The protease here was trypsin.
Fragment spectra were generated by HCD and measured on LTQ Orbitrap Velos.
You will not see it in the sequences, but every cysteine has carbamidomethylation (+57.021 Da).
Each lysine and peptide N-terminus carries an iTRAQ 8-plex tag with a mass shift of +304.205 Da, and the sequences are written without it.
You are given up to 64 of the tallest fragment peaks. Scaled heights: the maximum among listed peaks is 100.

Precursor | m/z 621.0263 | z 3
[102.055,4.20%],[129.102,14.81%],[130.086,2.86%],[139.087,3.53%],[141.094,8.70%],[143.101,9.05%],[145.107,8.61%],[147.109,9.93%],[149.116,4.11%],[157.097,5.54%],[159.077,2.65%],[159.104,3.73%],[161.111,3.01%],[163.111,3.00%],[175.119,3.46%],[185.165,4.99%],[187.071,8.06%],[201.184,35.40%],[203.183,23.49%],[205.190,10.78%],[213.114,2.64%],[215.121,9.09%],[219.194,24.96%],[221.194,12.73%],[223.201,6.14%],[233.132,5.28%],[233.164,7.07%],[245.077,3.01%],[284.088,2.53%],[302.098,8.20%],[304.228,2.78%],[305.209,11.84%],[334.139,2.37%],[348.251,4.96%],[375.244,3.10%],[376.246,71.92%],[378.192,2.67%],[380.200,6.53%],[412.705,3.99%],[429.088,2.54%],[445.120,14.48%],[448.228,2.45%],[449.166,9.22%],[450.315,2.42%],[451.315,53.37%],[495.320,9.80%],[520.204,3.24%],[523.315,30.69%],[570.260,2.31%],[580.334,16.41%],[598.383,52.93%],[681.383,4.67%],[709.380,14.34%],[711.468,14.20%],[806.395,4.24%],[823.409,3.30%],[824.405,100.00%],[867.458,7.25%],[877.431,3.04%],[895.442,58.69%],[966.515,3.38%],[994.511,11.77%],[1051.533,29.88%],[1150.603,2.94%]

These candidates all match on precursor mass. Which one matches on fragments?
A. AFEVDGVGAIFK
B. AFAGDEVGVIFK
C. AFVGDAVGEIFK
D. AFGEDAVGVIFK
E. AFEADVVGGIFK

AFGEDAVGVIFK (D). Ion types: b and y; matched: 6 for A, 9 for B, 6 for C, 12 for D and 6 for E.

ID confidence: near certain
Fragment ions: 102.055 (Imm-E), 129.102 (VG-CO internal), 157.097 (VG internal), 159.077 (GE-CO internal), 187.071 (GE internal), 245.077 (ED internal), 284.088 (GED-H2O internal), 302.098 (GED internal), 305.209 (intact tag), 334.139 (FGE internal), 348.251 (a1), 376.246 (b1), 449.166 (FGED internal), 451.315 (y1), 495.320 (a2), 523.315 (b2), 580.334 (b3), 598.383 (y2), 681.383 (a4), 709.380 (b4), 711.468 (y3), 806.395 (b5-H2O), 824.405 (b5), 867.458 (a6), 877.431 (b6-H2O), 895.442 (b6), 966.515 (a7), 994.511 (b7), 1051.533 (b8), 1150.603 (b9)